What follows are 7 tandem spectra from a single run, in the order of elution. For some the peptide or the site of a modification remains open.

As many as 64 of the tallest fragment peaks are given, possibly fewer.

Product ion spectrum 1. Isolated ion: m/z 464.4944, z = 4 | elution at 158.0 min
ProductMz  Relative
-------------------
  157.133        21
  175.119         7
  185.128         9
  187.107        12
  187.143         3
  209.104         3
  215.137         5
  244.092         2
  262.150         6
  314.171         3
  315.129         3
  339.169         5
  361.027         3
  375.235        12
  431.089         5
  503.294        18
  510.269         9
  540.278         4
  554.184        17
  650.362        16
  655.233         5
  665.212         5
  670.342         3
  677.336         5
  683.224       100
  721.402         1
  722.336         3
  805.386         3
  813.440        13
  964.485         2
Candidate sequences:
1. DVEHGLAITLQHYTTR selected as M+1 90%
Backbone bonds with an ion: 6 of 15
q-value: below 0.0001
Taxon: Pseudomonas putida
Residues whose order the peaks leave open: D1-A7, T9-L10, Y13-T15
Labelled peaks: 175.119 y(1), 187.107 a(2), 339.169 y(5)++, 510.269 y(8)++, 540.278 y(4), 650.362 y(11)-NH3++, 677.336 y(5), 722.336 b(7), 805.386 y(6)

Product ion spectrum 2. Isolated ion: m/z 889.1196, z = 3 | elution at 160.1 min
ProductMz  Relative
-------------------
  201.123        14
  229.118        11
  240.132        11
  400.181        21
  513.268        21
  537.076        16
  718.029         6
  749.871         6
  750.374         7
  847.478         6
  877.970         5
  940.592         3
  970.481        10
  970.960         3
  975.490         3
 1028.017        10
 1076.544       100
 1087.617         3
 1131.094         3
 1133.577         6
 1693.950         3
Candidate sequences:
1. DLGNLPPNLC[+57.0215]HPSYLAEQAKELGK selected as M+1 60%
Labelled peaks: 201.123 a(2), 229.118 b(2), 400.181 b(4), 513.268 b(5), 970.481 y(17)-H2O++, 1028.017 y(18)++, 1076.544 y(19)++

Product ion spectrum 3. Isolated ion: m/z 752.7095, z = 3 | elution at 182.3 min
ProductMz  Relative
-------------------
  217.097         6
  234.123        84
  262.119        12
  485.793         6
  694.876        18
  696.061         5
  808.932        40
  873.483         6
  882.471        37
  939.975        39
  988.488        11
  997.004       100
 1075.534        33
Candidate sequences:
1. NFNDFDLTTTDRNELAVLR selected as M+2 75%
2. NFNDFDLTTTERNDLAVLR selected as M+2 15%
The evidence is split between these peptides.
Labelled peaks (first sequence): 234.123 a(2), 262.119 b(2), 485.793 y(8)++, 694.876 y(12)++, 808.932 y(14)++, 882.471 y(15)++, 939.975 y(16)++, 988.488 y(17)-NH3++, 997.004 y(17)++

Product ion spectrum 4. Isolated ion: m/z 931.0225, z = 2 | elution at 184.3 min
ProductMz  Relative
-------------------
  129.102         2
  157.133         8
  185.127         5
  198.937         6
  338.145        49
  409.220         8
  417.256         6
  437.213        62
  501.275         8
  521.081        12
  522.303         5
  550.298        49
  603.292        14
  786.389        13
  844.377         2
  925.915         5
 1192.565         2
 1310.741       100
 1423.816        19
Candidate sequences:
1. AEHVLPAIEAILADNRK selected as M+1 90%
Backbone bonds with an ion: 4 of 16
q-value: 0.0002
Taxon: Pseudomonas putida
Residues whose order the peaks leave open: A1-H3, P6-D14, N15-K17
Labelled peaks: 129.102 y(1)-H2O, 157.133 AI-CO internal, 185.127 AI internal, 338.145 b(3), 409.220 a(4), 417.256 y(3), 437.213 b(4), 522.303 a(5), 550.298 b(5), 1310.741 y(12), 1423.816 y(13)

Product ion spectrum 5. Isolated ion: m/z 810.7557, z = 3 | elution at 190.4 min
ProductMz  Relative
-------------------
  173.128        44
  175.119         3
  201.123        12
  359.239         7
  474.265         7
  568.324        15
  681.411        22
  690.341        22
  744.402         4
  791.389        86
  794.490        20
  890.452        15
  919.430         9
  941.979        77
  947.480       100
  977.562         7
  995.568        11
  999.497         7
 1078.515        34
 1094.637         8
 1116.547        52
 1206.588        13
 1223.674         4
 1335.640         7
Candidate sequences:
1. IFHAVLLSNVEQMGVTTDDIAR selected as M+1 99%
Backbone bonds with an ion: 14 of 21
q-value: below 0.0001
Taxon: Pseudomonas putida
Residues whose order the peaks leave open: I1-V5, S8-N9, T17-D18, I20-A21
Labelled peaks: 173.128 LS-CO internal, 175.119 y(1), 201.123 LS internal, 359.239 y(3), 474.265 y(4), 568.324 b(5), 681.411 b(6), 690.341 y(6), 791.389 y(7), 794.490 b(7), 890.452 y(8), 947.480 y(9), 977.562 b(9)-H2O, 995.568 b(9), 1078.515 y(10), 1094.637 b(10), 1206.588 y(11), 1223.674 b(11), 1335.640 y(12)

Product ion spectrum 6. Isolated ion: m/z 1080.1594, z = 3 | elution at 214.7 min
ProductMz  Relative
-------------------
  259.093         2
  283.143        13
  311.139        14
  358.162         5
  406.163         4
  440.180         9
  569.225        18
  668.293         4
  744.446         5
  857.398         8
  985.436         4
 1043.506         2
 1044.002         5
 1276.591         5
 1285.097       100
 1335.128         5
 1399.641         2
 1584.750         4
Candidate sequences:
1. YFEEVPQEESLWDGDC[+57.0215]FVFDNRVTVR selected as M+2 90%
Backbone bonds with an ion: 7 of 25
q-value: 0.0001
Taxon: Pseudomonas putida
Residues whose order the peaks leave open: Y1-F2, P6-E9, S10-D13, G14-D20, N21-R26
Labelled peaks: 259.093 EE internal, 283.143 a(2), 311.139 b(2), 358.162 EEV internal, 406.163 FEE internal, 440.180 b(3), 569.225 b(4), 668.293 b(5), 744.446 y(6), 1043.506 y(17)++, 1044.002 y(17)++ iso1, 1276.591 y(21)-NH3++, 1285.097 y(21)++, 1584.750 y(13)

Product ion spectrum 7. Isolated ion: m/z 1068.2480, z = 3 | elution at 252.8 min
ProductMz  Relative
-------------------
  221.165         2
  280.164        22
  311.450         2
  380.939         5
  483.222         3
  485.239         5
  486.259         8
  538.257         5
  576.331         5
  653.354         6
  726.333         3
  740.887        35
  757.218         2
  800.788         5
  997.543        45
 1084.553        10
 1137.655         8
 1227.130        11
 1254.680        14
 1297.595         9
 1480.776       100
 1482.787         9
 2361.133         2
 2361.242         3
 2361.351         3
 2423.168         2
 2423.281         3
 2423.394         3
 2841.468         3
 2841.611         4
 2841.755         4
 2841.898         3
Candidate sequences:
1. QLIQQALTQLVTDGVLPEGLSPAIQVENAR selected as M+1 45%
Labelled peaks: 740.887 y(14)++, 997.543 y(9), 1084.553 y(10), 1137.655 b(10), 1254.680 y(12), 1480.776 y(14)

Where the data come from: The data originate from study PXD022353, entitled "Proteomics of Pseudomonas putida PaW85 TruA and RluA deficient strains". Taxon: Pseudomonas putida KT2440. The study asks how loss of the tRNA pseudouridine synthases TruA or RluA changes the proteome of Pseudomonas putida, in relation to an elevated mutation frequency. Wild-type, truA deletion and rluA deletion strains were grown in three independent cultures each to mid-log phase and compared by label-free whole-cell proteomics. Recorded for this sample: strain: PaW85 (KT2440 isogenic); material: whole cells; genotype: truA deletion; medium: M9 glucose + casamino acids; time: mid-log phase. The proteins were cleaved with trypsin. Data acquired on LTQ Orbitrap XL.